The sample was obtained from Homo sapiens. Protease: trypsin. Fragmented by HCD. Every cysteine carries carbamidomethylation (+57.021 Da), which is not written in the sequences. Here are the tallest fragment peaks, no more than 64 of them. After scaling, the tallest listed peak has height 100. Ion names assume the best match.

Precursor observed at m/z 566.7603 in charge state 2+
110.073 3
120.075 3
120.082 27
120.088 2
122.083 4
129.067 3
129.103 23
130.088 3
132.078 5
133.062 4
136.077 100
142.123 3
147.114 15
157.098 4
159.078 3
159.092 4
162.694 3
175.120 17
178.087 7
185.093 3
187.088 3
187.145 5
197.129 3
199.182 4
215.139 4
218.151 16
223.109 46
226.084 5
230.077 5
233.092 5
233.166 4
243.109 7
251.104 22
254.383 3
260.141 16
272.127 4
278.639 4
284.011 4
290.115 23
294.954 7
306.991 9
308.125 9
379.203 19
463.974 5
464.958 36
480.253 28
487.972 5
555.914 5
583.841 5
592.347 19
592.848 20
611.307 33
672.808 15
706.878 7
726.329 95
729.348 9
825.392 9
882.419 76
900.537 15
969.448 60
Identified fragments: 175.120 y1+ +R; 379.203 y3+ +GF; 480.253 y4+ +T; 611.307 y5+ +M; 726.329 y6+ +N[Deamidated]; 825.392 y7+ +V; 882.419 y8+ +G; 969.448 y9+ +S; 251.104 b2+ +YS; 308.125 b3+ +G; 233.092 b2-H2O+; 290.115 b3-H2O+; 223.109 a2+; 129.103 GV-CO internal; 157.098 GV internal; 159.078 TG internal; 272.127 GVN[Deamidated] internal; 120.082 imm. F; 136.077 imm. Y
Putative peptide: YSGVN[Deamidated]MTGFR
Estimated probability: 99%
Mods: deamidation on N5; Chemical formula: C49H73N13O16S; Precursor mass error: +3.7 ppm; Intensity explained: 67%; Bond coverage: 8 of 9; Stretches of unproven order: G8-F9